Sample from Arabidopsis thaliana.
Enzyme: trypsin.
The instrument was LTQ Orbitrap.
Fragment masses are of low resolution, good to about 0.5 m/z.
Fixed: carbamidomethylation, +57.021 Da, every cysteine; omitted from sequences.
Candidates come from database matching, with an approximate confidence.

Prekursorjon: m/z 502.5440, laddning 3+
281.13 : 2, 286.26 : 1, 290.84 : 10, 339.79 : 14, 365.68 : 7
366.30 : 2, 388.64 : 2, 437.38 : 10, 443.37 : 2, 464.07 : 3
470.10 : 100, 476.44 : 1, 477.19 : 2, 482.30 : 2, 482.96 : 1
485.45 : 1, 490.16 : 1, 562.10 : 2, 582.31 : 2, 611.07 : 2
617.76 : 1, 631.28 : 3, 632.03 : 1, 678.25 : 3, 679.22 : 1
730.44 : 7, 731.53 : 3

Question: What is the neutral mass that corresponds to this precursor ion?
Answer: Mass (neutral) 1504.610 Da, computed as (m/z − 1.00728) × 3.

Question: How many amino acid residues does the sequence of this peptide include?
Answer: 11 residues long.

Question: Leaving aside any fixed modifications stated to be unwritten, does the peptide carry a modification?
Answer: Yes, the peptide has phosphorylation on S3 and phosphorylation on S5.

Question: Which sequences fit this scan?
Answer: RES[Phospho]RS[Phospho]PPPYEK - secure, 98%

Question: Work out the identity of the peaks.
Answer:
mz,ion
730.44,y6
365.68,y6^2
611.07,y9^2
437.38,b6^2
678.25,b5-H3PO4
339.79,b5-H3PO4^2
631.28,b10-H3PO4^2
470.10,precursor-H3PO4^3
679.22,b5-H3PO4+i
731.53,y6+i

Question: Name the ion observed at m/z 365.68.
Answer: Ion: y6^2. m/z: 365.68. Corresponds to the last 6 residues (PPPYEK), charge 2+.

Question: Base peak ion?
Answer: m/z 470.10 is due to precursor-H3PO4^3, that is, the whole peptide after loss of phosphoric acid.

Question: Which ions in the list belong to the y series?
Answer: y6 and y9.